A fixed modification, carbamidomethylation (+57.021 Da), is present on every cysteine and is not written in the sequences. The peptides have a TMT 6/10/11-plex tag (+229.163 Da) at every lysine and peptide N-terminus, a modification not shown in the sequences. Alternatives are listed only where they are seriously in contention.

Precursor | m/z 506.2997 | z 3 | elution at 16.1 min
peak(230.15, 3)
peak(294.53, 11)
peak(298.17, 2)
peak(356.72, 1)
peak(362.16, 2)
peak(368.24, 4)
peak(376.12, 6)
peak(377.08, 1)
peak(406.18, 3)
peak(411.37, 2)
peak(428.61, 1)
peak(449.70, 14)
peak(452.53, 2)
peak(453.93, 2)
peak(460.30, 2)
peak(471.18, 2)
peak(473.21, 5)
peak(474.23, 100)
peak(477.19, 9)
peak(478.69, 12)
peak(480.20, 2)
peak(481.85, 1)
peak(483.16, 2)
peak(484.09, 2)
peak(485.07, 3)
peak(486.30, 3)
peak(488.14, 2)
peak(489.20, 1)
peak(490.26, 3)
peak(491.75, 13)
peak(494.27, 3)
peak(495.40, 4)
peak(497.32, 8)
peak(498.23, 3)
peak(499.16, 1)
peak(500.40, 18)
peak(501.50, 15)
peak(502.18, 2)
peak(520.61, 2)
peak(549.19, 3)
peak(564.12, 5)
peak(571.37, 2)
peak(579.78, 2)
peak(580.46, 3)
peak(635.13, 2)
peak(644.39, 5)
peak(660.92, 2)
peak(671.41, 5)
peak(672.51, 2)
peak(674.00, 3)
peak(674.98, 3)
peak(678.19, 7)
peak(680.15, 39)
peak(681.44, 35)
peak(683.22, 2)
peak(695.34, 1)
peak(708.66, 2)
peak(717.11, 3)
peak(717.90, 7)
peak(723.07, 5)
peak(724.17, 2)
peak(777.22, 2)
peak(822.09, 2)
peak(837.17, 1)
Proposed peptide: ERPQVNSTK
Est. probability: 99%
Mods: only the fixed ones | Chemical formula: C59[13C]8H115N17[15N]2O20 | Monoisotopic mass: 1515.8775 Da | Matched intensity: 14% | From protein: Protein Daple (Ccdc88c, Q6VGS5) | Residues: 575-583 | Neutral mass: 1515.877 Da | Stretches of unproven order: R2-Q4
Ions assigned:
* 376.12 = y_1
* 477.19 = y_2
* 564.12 = y_3
* 678.19 = y_4
* 777.22 = y_5
* 579.78 = y_8 2+
* 497.32 = b_2-H2O
* 500.40 = precursor-H2O 3+
* 377.08 = y_1 isotope

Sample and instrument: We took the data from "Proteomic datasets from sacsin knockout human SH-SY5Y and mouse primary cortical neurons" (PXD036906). The sample comes from Mus musculus. Digested with trypsin. The technique used to fragment the peptides was CID. The fragment scans are low resolution (about ±0.5 m/z).